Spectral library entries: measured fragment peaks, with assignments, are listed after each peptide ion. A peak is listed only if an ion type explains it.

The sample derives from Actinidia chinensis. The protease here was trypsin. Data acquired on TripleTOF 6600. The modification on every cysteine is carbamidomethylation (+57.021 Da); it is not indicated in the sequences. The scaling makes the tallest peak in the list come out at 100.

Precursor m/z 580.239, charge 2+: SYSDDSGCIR
175.120 : 5 = y1
223.109 : 49 = a2
251.101 : 13 = b2
571.227 : 16 = prec-H2O^2+
592.279 : 21 = y5
707.312 : 16 = y6
822.331 : 6 = y7
909.365 : 100 = y8
Estimated confidence: 99%

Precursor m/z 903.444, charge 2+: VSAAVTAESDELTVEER
159.076 : 2 = internal SA
169.094 : 2 = b2-H2O
230.116 : 2 = internal SAA
240.136 : 7 = b3-H2O
258.147 : 4 = b3
304.164 : 6 = y2
311.172 : 3 = b4-H2O
329.182 : 33 = b4
410.244 : 6 = b5-H2O
428.256 : 15 = b5
433.205 : 10 = y3
511.291 : 3 = b6-H2O
532.271 : 6 = y4
582.325 : 7 = b7-H2O
600.334 : 4 = b7
633.325 : 9 = y5
711.375 : 4 = b8-H2O
729.382 : 11 = b8
746.411 : 6 = y6
810.405 : 2 = y15^2+
875.456 : 8 = y7
990.482 : 8 = y8
1059.514 : 2 = y9-H2O
1077.502 : 47 = y9
1173.566 : 2 = b12
1188.537 : 2 = y10-H2O
1206.554 : 52 = y10
1274.602 : 2 = b13
1277.583 : 40 = y11
1360.635 : 8 = y12-H2O
1378.637 : 100 = y12
1477.701 : 19 = y13
Estimated confidence: 99%

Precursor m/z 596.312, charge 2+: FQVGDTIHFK
120.080 : 17 = imm F
129.102 : 2 = y1-H2O
147.113 : 2 = y1
248.143 : 3 = a2
259.106 : 7 = b2-NH3
276.133 : 39 = b2
347.210 : 1 = a3
375.203 : 6 = b3
431.240 : 6 = y3
513.777 : 3 = y9-H2O^2+
544.318 : 2 = y4
645.365 : 4 = y5
817.419 : 48 = y7
916.487 : 100 = y8
1027.522 : 5 = y9-NH3
1028.490 : 2 = b9-NH3
1045.507 : 3 = b9
Estimated confidence: 99%

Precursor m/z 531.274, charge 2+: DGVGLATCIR
175.122 : 5 = y1
244.130 : 7 = a3
327.208 : 3 = internal GVGL
442.237 : 8 = b5
513.280 : 5 = b6
549.285 : 13 = y4
620.315 : 28 = y5
733.413 : 8 = y6
790.421 : 100 = y7
Estimated confidence: 99%

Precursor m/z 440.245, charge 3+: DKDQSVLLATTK
130.084 : 3 = y1-NH3
248.162 : 4 = y2
258.161 : 4 = y5-H2O^2+
267.164 : 5 = y5^2+
323.710 : 13 = y6^2+
393.701 : 5 = b7^2+
402.236 : 12 = y4-H2O
420.247 : 38 = y4
487.208 : 8 = b4
515.327 : 7 = y5-H2O
533.327 : 60 = y5
556.240 : 26 = b5-H2O
574.244 : 27 = b5
577.808 : 5 = b11-H2O^2+
646.417 : 100 = y6
655.300 : 12 = b6-H2O
673.316 : 41 = b6
745.477 : 5 = y7
768.394 : 7 = b7-H2O
786.391 : 20 = b7
Estimated confidence: 99%

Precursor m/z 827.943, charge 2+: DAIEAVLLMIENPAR
175.116 : 6 = y1
187.072 : 4 = b2
215.140 : 7 = internal IE-CO
243.132 : 6 = internal IE
300.156 : 10 = b3
343.206 : 16 = y3
429.197 : 11 = b4
457.251 : 32 = y4
472.247 : 4 = y8^2+
500.233 : 28 = b5
586.294 : 40 = y5
599.301 : 37 = b6
699.379 : 66 = y6
712.384 : 51 = b7
825.469 : 25 = b8
830.421 : 100 = y7
943.508 : 66 = y8
956.502 : 25 = b9
1056.591 : 70 = y9
1069.594 : 6 = b10
1155.648 : 31 = y10
1198.623 : 4 = b11
1226.696 : 20 = y11
1355.745 : 10 = y12
Estimated confidence: 99%